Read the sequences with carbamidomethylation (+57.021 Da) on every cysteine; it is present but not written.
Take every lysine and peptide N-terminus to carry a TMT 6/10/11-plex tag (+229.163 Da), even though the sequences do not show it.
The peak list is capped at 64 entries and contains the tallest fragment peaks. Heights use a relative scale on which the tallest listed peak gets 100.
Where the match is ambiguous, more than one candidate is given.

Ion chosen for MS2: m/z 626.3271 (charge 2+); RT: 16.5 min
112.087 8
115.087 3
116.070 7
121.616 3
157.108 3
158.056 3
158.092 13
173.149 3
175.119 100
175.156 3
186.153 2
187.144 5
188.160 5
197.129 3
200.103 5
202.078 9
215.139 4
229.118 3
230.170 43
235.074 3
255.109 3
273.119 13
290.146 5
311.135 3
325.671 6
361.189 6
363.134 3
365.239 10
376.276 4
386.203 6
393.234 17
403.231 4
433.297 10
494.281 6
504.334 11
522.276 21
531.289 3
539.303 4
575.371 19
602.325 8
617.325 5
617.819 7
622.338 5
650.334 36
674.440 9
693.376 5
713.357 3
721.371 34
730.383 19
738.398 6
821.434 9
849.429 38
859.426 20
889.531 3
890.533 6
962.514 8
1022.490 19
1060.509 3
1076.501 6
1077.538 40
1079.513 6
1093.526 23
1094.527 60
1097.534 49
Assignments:
175.119: y1+
290.146: y2+
403.231: y3+
531.289: y4+
602.325: y5+
730.383: y6+
859.426: y7+
393.234: b1+
522.276: b2+
650.334: b3+
721.371: b4+
849.429: b5+
962.514: b6+
1077.538: b7+
157.108: y1-H2O+
158.092: y1-NH3+
273.119: y2-NH3+
386.203: y3-NH3+
713.357: y6-NH3+
1060.509: b7-NH3+
365.239: a1+
494.281: a2+
622.338: a3+
693.376: a4+
821.434: a5+
617.325: prec-H2O++
617.819: prec-NH3++
200.103: QA internal
229.118: LD internal
112.087: imm. R-NH3
230.170: tag ion
Possible identities:
1. YEQAQLDR: 99%
Chemical formula: C51[13C]4H87N14[15N]O18; Precursor mass error: -4.9 ppm; Intensity explained: 61%; Cleavages seen: 7 of 7; Observed mass: 1250.640 Da

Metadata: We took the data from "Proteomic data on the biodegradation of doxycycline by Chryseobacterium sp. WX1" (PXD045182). This one is from Chryseobacterium sp. P567. Sample details: strain: WX1; material: cells; time: 24 h; medium: doxycycline degradation medium. Digestion enzyme: trypsin. Fragmentation was carried out by HCD, with Orbitrap Exploris 480 as the instrument.